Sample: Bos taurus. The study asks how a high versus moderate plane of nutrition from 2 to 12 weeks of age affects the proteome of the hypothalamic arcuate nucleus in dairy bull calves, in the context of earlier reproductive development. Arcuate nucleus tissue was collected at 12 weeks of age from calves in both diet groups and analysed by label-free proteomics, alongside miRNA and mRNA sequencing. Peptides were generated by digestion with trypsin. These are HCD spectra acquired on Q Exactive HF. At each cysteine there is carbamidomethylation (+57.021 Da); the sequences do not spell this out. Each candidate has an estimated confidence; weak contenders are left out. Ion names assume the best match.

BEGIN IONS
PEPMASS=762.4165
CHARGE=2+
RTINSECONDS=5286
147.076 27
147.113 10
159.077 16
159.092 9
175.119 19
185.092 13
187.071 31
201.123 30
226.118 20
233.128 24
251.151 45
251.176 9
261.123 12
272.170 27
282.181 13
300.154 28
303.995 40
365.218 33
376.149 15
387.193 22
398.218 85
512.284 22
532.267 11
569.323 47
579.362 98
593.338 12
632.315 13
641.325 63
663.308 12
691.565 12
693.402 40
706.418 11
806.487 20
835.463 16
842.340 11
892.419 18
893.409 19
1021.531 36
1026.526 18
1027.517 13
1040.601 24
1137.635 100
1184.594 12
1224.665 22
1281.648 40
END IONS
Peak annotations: 1137.635: y10 | 579.362: y5 | 569.323: y10²⁺ | 693.402: y6 | 187.071: b2 | 201.123: int(LS) | 300.154: b3 | 272.170: y2 | 1040.601: y9 | 1224.665: y11 | 387.193: b4 | 512.284: y9-NH3²⁺ | 806.487: y7 | 175.119: y1 | 159.077: a2 | 185.092: int(SP)
What it could be:
- GELSPSFLNPPLPR	high, 99%
Modifications: none
Chemical formula: C70H110N18O20
Precursor error: +2.7 ppm
Matched intensity: 46%
Bonds covered: 9 of 13
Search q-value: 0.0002
From protein: Microtubule associated protein 1A (MAP1A, A0A3Q1M9Z4)
Organism: Bos taurus
Measured neutral mass: 1522.818 Da